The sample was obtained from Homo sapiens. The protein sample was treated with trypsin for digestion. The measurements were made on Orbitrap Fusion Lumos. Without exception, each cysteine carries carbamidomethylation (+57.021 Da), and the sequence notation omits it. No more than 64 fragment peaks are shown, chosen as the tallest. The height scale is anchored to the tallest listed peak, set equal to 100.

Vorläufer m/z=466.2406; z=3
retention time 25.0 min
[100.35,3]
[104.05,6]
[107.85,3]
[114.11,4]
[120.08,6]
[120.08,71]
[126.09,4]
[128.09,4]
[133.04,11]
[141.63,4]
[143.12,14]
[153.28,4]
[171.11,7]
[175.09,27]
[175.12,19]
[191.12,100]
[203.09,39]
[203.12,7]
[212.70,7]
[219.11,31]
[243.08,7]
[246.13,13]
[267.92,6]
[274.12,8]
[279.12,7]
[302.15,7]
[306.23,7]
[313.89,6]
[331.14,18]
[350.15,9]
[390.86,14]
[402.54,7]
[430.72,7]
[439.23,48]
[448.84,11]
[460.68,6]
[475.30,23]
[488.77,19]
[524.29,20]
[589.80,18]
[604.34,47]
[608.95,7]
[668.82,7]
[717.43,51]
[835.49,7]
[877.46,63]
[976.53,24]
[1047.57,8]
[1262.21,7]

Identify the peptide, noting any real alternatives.
AFMAVCIETAKR
Certainty: 99%

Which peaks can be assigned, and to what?
a2	191.12
imm(F)	120.08
y7	877.46
y6	717.43
y7(2+)	439.23
y5	604.34
int MA	203.09
b2	219.11
int MA-CO	175.09
y8	976.53
y4	475.30
y9(2+)	524.29
y8(2+)	488.77
y1	175.12
y10(2+)	589.80
int AVC	331.14
int AV-CO	143.12
int CI-CO	246.13
imm(C(cam))	133.04
b3	350.15
y9	1047.57
int CI	274.12
y7-NH3(2+)	430.72
int FM	279.12
int MAV	302.15
int AV	171.11
imm(M)	104.05

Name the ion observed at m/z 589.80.
Ion y10(2+) is the peak at m/z 589.80: the last 10 residues (MAVCIETAKR), charge 2+.